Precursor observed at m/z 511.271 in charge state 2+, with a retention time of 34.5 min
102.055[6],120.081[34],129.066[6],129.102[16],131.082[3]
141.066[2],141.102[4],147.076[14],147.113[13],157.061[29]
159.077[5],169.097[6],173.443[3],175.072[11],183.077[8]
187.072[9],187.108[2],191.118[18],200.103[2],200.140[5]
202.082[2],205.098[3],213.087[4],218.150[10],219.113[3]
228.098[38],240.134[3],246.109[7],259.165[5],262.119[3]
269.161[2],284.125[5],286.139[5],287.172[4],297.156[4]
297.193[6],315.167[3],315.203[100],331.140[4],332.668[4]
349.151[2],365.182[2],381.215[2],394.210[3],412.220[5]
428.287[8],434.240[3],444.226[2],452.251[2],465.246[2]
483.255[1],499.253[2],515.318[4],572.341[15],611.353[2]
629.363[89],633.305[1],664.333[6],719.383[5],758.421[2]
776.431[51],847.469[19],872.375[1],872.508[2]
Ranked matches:
1) SSAFGGSLPAK (99%)
Modifications: none | Calculated monoisotopic mass: 1020.5240 Da | Explained intensity: 82% | From protein: HAUS augmin-like complex subunit 6 (HAUS6, Q7Z4H7) | Residues: 518-528
Peak annotations: 120.081 -> Imm-F; 129.102 -> y1-H2O; 131.082 -> int(SA-CO); 141.066 -> int(SA-H2O); 141.102 -> int(PA-CO); 147.076 -> a2; 147.113 -> y1; 157.061 -> b2-H2O; 159.077 -> int(SA); 169.097 -> int(PA); 175.072 -> b2; 191.118 -> int(AF-CO); 200.140 -> y2-H2O; 202.082 -> int(GGS); 205.098 -> int(FG); 218.150 -> y2; 219.113 -> int(AF); 228.098 -> b3-H2O; 246.109 -> b3; 262.119 -> int(FGG); 297.193 -> y3-H2O; 315.167 -> int(GGSL); 315.203 -> y3; 349.151 -> int(FGGS); 428.287 -> y4; 515.318 -> y5; 572.341 -> y6; 611.353 -> y7-H2O; 629.363 -> y7; 758.421 -> y8-H2O; 776.431 -> y8; 847.469 -> y9
Looks chimeric with: GEVAPDAKSF [z=2] - 187.072 -> b2; 286.139 -> b3; 381.215 -> y3; 452.251 -> y4; 664.333 -> y6

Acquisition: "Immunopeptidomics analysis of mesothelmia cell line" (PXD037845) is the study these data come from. Biological source: Homo sapiens. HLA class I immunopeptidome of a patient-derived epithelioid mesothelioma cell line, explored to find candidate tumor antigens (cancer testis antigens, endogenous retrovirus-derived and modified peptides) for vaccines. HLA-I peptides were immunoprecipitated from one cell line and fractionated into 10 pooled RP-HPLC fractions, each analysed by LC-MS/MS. No protease digestion was performed before the peptides were measured. The mass spectrometer used for acquisition was Orbitrap Fusion.